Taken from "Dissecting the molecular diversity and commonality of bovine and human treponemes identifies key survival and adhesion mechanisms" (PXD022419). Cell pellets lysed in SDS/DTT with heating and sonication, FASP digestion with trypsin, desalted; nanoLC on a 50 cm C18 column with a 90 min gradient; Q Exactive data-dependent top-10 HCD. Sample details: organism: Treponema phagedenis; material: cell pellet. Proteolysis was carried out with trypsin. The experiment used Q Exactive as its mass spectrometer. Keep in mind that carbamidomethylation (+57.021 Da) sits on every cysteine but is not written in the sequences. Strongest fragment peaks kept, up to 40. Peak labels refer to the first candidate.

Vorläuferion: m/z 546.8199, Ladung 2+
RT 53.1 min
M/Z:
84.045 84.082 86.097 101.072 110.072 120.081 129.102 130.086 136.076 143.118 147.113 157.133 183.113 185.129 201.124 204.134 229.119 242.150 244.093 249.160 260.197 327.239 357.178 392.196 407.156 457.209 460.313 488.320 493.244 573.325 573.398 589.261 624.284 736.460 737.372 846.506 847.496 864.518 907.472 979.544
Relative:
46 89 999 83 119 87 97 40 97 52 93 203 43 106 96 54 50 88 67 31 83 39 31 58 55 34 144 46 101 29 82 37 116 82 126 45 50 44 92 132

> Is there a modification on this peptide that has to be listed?
None.

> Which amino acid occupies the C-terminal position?
Lysine, symbol K.

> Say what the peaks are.
m/z 147.113: y1
m/z 260.197: y2
m/z 460.313: y4
m/z 573.398: y5
m/z 736.460: y6
m/z 864.518: y7
m/z 979.544: y8
m/z 229.119: b2
m/z 357.178: b3
m/z 129.102: y1-H2O
m/z 130.086: y1-NH3
m/z 846.506: y7-H2O
m/z 847.496: y7-NH3
m/z 201.124: a2
m/z 244.093: int. DQ
m/z 407.156: int. DQY
m/z 84.045: imm Q-NH3
m/z 84.082: imm K-NH3
m/z 86.097: imm L/I
m/z 101.072: imm Q
m/z 136.076: imm Y

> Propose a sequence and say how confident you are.
IDQYISILK
Chance of being right: 99%
Further peaks fit a co-eluting peptide: ALGIIMTGMGK/2 at m/z 546.30, with b2 185.129, y2 204.134, b3 242.150, y4 392.196, y5 493.244, y6 624.284, y7 737.372, y9 907.472